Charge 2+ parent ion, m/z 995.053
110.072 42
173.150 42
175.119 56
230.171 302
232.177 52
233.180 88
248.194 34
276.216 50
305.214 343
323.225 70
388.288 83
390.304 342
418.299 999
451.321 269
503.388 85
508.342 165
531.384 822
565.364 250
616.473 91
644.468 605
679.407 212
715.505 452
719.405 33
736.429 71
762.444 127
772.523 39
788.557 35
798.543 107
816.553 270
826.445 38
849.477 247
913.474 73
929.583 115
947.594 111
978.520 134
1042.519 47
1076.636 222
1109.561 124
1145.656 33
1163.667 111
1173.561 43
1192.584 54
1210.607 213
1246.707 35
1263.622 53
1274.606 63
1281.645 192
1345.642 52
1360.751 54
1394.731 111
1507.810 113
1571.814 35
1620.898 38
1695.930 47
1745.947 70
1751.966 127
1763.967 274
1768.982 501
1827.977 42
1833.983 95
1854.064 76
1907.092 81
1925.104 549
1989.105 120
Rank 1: [+304.2071]-LLLATMESM[+15.9949]NGGK[+304.2071] - almost certain
Mods: a TMTpro tag on the N-terminus, oxidation on M9 and a TMTpro tag on K13
Formula: C73[13C]14H151N17[15N]4O26S2
Calculated monoisotopic mass: 1988.0932 Da
Cleavages seen: 12 of 12
Taxon: Homo sapiens
Neutral mass: 1988.091 Da
Residues whose order the peaks leave open: none
Labelled peaks: {"305.214": "cleaved tag", "390.304": "a1", "418.299": "b1", "451.321": "y1", "503.388": "a2", "508.342": "y2", "531.384": "b2", "565.364": "y3", "616.473": "a3", "644.468": "b3", "679.407": "y4", "715.505": "b4", "762.444": "y5-CH4SO", "788.557": "a5", "798.543": "b5-H2O", "816.553": "b5", "826.445": "y5", "849.477": "y6-CH4SO", "913.474": "y6", "929.583": "b6-H2O", "947.594": "b6", "978.520": "y7-CH4SO", "1042.519": "y7", "1076.636": "b7", "1109.561": "y8-CH4SO", "1145.656": "b8-H2O", "1163.667": "b8", "1173.561": "y8", "1210.607": "y9-CH4SO", "1246.707": "b9-CH4SO", "1274.606": "y9", "1281.645": "y10-CH4SO", "1345.642": "y10", "1360.751": "b10-CH4SO", "1394.731": "y11-CH4SO", "1507.810": "y12-CH4SO", "1571.814": "y12", "1989.105": "precursor"}

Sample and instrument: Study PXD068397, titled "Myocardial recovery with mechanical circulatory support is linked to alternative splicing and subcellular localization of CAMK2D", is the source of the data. organism=Homo sapiens. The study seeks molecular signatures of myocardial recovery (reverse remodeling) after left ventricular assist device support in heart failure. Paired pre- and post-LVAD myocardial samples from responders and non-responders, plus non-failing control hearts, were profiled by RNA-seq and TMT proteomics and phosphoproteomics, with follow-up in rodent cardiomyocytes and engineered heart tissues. Protein digestion was performed with trypsin. Acquisition was done on Q Exactive HF-X. Charge deconvolution was applied to those fragments whose charge was readable.